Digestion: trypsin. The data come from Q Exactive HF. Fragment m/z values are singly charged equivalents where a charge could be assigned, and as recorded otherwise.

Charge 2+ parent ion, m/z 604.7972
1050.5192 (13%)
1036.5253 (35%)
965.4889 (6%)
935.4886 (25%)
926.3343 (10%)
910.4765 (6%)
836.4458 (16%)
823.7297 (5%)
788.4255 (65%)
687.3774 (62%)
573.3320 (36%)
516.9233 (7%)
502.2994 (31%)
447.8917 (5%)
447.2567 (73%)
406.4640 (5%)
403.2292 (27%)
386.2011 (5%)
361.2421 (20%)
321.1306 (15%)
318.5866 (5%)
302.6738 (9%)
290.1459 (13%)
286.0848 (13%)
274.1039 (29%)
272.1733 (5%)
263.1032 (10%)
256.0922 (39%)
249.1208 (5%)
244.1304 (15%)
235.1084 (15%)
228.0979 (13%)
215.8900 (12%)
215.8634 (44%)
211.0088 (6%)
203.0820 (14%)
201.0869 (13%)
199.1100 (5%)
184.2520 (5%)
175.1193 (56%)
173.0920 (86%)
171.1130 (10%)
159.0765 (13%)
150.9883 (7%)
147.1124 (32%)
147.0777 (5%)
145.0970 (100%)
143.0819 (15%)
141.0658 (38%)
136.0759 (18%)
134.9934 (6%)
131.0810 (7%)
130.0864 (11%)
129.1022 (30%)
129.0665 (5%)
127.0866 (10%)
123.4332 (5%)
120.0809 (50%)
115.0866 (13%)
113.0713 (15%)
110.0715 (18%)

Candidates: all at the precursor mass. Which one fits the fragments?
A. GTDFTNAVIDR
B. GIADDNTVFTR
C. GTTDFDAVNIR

Answer: A
Match counts for b and y ions: 11 for A, 2 for B and 4 for C.

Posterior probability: 0.99
Peak annotations: {"175.1193": "y1", "290.1459": "y2", "403.2292": "y3", "502.2994": "y4", "573.3320": "y5", "687.3774": "y6", "788.4255": "y7", "935.4886": "y8", "1050.5192": "y9", "159.0765": "b2", "274.1039": "b3", "386.2011": "y3-NH3", "141.0658": "b2-H2O", "256.0922": "b3-H2O", "131.0810": "a2", "120.0809": "imm. F"}